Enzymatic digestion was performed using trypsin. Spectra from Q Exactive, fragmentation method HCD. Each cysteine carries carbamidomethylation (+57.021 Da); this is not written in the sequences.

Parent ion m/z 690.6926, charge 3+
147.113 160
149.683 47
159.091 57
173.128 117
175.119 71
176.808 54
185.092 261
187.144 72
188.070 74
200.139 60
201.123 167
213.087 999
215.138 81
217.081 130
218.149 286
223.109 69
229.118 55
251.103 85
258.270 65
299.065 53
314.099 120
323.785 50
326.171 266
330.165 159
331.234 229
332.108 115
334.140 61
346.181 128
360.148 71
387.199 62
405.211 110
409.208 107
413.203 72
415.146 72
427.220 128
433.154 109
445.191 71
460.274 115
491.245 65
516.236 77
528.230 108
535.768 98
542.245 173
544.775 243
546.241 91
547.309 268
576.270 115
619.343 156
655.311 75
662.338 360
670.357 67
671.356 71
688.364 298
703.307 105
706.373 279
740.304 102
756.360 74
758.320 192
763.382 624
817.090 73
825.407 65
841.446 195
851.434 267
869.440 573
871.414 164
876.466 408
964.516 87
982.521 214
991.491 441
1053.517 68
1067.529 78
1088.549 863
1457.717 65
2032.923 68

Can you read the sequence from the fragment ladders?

Neutral precursor mass: 2069.056 Da, from m/z 690.6926 at charge 3+.

Reading from the C-terminal end, the y series starts at water plus a proton (19.018):
y1 147.113: +128.095 = K
y2 218.149: +71.036 = A
y3 331.234: +113.085 = L/I
y4 460.274: +129.040 = E
y5 547.309: +87.035 = S
y6 662.338: +115.029 = D
y7 763.382: +101.044 = T
y8 876.466: +113.084 = L/I
y9 991.491: +115.025 = D
y10 1088.549: +97.058 = P
Delta mass, final y ion to intact peptide (MH+): 981.51 = a gap, not read here

With a proton (1.007) as the starting point, the b ladder from the N-terminus reads:
b 405.211: +404.204 = a gap, not read here
b 619.343: +214.132 = a gap that could be L/I + T
b 706.373: +87.030 = S
b 869.440: +163.067 = Y
b 982.521: +113.081 = L/I

These steps get as far as {404.204}{214.132}SYLPDLTDSELAK, leaving the gaps open. Any L could be I.

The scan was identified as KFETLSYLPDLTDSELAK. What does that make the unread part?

404.204 Da is KFE, whose residues add up to 404.206.
214.132 Da is TL, whose residues add up to 214.132.
Calculated mass 2069.057 Da; observed 2069.056 Da.

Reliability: 99%
Marked peaks: y1 147.113, y2 218.149, y3 331.234, y4 460.274, y5 547.309, y6 662.338, y7 763.382, y8 876.466, y9 991.491, y10 1088.549, y10^2 544.775, b3 405.211, b5 619.343, b6 706.373, b7 869.440, b8 982.521, y2-H2O 200.139, y2-NH3 201.123, y10-H2O^2 535.768, b3-H2O 387.199, b6-H2O 688.364, b7-H2O 851.434, b8-H2O 964.516, a7 841.446, internal PD-CO 185.092, internal TL-CO 187.144, internal PD 213.087, internal TL 215.138, internal TD 217.081, internal SY-CO 223.109, internal DL 229.118, internal SY 251.103, internal DSE-H2O 314.099, internal LPD 326.171, internal DLT 330.165, internal DSE 332.108, internal PDLT 427.220, internal TDSE 433.154, internal DLTD 445.191, internal FETL 491.245, internal PDLTD 542.245